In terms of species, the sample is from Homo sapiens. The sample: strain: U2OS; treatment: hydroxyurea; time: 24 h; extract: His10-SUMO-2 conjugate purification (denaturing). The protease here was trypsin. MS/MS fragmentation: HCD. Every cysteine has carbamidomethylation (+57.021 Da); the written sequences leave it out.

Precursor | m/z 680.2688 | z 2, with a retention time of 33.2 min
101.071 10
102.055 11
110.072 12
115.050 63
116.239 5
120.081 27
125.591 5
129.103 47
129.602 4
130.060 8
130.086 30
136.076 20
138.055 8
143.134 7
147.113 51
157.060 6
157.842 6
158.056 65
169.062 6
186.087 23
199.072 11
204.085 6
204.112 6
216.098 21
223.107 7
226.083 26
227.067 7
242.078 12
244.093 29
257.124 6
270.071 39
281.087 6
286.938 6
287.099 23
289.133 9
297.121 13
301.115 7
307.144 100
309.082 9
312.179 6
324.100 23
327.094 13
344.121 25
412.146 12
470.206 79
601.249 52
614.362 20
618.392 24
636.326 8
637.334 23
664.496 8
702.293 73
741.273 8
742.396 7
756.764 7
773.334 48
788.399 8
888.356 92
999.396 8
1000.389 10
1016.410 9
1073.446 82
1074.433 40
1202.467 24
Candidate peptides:
* (+43.01)-NEGQDATMYCK [99%]
Molecular formula: C53H82N16O22S2
Monoisotopic mass: 1358.5231 Da
Error: -0.0 ppm
Explained intensity: 70%
Bond coverage: 10 of 10
Measured neutral mass: 1358.523 Da
Peak identities:
mz,ion
101.071,immonium Q
102.055,immonium E
129.103,y1-H2O
130.060,a1
130.086,y1-NH3
136.076,immonium Y
147.113,y1
158.056,b1
186.087,internal GQ
216.098,internal QD-CO
244.093,internal QD
270.071,b2-NH3
287.099,b2
289.133,y2-H2O
301.115,internal GQD
307.144,y2
324.100,internal YC
327.094,b3-NH3
344.121,b3
470.206,y3
601.249,y4
702.293,y5
741.273,b7-H2O
773.334,y6
888.356,y7
999.396,y8-NH3
1016.410,y8
1073.446,y9
1202.467,y10